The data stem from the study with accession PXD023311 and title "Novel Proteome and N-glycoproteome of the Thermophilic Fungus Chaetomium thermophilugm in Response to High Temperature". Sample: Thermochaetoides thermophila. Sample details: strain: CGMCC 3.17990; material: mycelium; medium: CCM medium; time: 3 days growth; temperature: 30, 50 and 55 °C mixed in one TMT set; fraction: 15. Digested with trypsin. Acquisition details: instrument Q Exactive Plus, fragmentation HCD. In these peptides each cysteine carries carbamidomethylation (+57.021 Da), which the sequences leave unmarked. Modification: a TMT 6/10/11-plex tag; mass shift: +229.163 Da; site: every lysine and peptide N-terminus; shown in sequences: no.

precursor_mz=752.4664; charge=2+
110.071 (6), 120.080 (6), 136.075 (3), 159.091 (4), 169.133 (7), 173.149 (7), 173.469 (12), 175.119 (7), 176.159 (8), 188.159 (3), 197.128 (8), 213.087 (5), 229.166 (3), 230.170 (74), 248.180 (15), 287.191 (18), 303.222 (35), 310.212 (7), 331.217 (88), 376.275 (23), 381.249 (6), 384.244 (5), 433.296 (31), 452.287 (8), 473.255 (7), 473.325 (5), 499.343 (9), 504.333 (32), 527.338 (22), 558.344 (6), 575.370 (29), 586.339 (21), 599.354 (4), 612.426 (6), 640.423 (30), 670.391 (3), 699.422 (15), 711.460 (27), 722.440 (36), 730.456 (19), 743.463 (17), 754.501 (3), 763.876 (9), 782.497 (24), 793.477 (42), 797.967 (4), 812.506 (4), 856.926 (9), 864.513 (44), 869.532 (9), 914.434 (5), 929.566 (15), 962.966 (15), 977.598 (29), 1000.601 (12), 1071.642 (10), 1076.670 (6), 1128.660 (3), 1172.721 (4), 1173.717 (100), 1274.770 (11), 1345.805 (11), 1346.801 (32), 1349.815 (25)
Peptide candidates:
#1 TPVLAAFAAGK, probability 99%
Formula: C65[13C]8H120N14[15N]2O17
Calculated mass: 1502.9226 Da
Precursor mass error: -2.9 ppm
Intensity explained: 72%
Cleavages seen: 10 of 10
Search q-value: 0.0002
Source protein: Actin-related protein 4 (CTHT_0055020, G0SBW4)
Organism: Chaetomium thermophilum
Observed mass: 1502.918 Da
Ion assignments:
y1 376.28
y2 433.30
y3 504.33
y4 575.37
y5 722.44
y6 793.48
y7 864.51
y8 977.60
y9 1076.67
y10 1173.72
b1 331.22
b3 527.34
b4 640.42
b5 711.46
b6 782.50
b7 929.57
b8 1000.60
b9 1071.64
b10 1128.66
y4-17 558.34
a1 303.22
a3 499.34
a4 612.43
a6 754.50
precursor-18^2+ 743.46
int. PV-28 169.13
int. PV 197.13
int. PVL 310.21
int. PVLA 381.25
int. PVLAA 452.29
int. PVLAAF 599.35
Imm-F 120.08
intact tag 230.17